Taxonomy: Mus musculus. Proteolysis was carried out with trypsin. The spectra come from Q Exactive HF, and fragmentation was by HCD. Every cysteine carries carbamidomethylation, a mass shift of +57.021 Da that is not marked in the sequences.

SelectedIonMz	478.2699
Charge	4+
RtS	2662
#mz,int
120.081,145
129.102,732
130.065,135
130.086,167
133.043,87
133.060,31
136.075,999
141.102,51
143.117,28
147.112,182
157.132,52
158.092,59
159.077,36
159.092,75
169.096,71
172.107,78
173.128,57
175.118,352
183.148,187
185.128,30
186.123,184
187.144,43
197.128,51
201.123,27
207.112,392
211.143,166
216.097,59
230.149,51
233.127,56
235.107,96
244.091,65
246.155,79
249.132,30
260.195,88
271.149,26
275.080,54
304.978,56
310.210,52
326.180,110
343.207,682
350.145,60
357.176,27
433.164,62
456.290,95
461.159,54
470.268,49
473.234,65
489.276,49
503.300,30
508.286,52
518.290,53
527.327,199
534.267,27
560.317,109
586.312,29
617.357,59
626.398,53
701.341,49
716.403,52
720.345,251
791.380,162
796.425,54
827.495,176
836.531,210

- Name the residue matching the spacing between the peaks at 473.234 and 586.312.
  Observed difference: 113.078. Matching residue: leucine or isoleucine (L/I). Residue mass: 113.084.

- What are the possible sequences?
  1. TKDQLDSTGKPLVALPAR, 99%

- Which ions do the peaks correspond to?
  y1-NH3 (158.09); y3++ (172.11); y1 (175.12); b2 (230.15); y2 (246.16); internal-PLV (310.21); y3-NH3 (326.18); y3 (343.21); internal-DQL (357.18); y4 (456.29); b4 (473.23); y5 (527.33); b5 (586.31); y6 (626.40); b6 (701.34); y8 (836.53)